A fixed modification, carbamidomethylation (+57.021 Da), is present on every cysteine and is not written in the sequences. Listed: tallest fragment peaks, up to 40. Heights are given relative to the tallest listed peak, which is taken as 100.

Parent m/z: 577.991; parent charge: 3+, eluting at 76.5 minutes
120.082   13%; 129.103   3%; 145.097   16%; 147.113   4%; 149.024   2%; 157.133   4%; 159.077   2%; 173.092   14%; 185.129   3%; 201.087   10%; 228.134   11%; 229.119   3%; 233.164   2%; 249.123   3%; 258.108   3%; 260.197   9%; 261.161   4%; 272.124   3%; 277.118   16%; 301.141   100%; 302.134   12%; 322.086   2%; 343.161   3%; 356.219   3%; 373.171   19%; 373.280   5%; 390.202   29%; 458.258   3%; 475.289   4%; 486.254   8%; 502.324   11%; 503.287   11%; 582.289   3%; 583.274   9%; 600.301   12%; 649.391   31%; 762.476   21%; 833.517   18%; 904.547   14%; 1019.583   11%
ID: TAEALNLDAALFELIK [very high, 99%]
PTMs: none
Chemical formula: C79H130N18O25
Monoisotopic mass: 1730.9455 Da
Share of listed intensity explained: 76%
Backbone bonds with an ion: 14 of 15
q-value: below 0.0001
From protein: Serine/threonine-protein kinase SMG1 (SMG1, Q96Q15)
Interpreted peaks: 120.082 Imm-F; 129.103 y1-H2O; 145.097 a2; 147.113 y1; 157.133 AL-CO internal; 173.092 b2; 185.129 AL internal; 201.087 AE internal; 228.134 LN internal; 229.119 LD internal; 233.164 LF-CO internal; 249.123 FE-CO internal; 258.108 DAA internal; 260.197 y2; 261.161 LF internal; 272.124 AEA internal; 277.118 FE internal; 302.134 b3; 343.161 NLD internal; 356.219 ELI internal; 373.171 b4; 373.280 y3; 390.202 LFE internal; 458.258 a5; 486.254 b5; 502.324 y4; 503.287 LFEL internal; 582.289 b6-H2O; 583.274 b6-NH3; 600.301 b6; 649.391 y5; 762.476 y6; 833.517 y7; 904.547 y8; 1019.583 y9

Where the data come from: Material from Homo sapiens was analysed. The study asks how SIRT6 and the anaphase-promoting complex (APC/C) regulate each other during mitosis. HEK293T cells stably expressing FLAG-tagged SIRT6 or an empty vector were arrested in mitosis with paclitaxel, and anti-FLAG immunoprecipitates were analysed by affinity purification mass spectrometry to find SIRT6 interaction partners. Sample conditions: strain: HEK293T; material: cells; treatment: paclitaxel (mitotic arrest); time: mitosis; medium: DMEM with 10% fetal bovine serum; extract: anti-FLAG immunoprecipitation, in-gel digest. The digest was prepared with trypsin. The instrument in this experiment was Q Exactive HF; ions were fragmented by HCD.